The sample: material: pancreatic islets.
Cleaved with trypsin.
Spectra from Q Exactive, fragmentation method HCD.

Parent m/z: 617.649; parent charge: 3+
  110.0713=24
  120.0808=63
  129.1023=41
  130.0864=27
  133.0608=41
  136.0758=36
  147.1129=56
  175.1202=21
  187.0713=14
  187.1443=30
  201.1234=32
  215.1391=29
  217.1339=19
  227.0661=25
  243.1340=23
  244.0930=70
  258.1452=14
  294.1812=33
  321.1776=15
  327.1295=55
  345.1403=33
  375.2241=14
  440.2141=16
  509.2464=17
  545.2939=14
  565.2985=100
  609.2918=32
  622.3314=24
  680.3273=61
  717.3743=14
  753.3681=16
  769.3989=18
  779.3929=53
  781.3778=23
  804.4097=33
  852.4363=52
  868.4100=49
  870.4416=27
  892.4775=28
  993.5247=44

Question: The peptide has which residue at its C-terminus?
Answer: K, lysine.

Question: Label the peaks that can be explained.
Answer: 147.1129 -> y1 +K | 375.2241 -> y3 +VE | 609.2918 -> y5 +SM[+15.9949] | 680.3273 -> y6 +A | 781.3778 -> y7 +T | 868.4100 -> y8 +S | 509.2464 -> b5 | 622.3314 -> b6 +I | 769.3989 -> b7 +F | 870.4416 -> b8 +T | 129.1023 -> y1-H2O | 130.0864 -> y1-NH3 | 258.1452 -> y2-H2O | 545.2939 -> y5-CH4SO | 717.3743 -> y7-CH4SO | 804.4097 -> y8-CH4SO | 852.4363 -> b8-H2O | 779.3929 -> b15-H2O^2+ | 187.1443 -> internal TI-CO | 201.1234 -> internal IS | 215.1391 -> internal TI | 110.0713 -> immonium H | 120.0808 -> immonium F

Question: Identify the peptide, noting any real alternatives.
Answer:
  VNTHGIFTISTASM[+15.9949]VEK [secure]

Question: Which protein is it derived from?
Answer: Heat shock protein 105 kDa (HSPH1, Q92598, Homo sapiens), residues 484 to 500 (other genes whose proteins hold it: 1).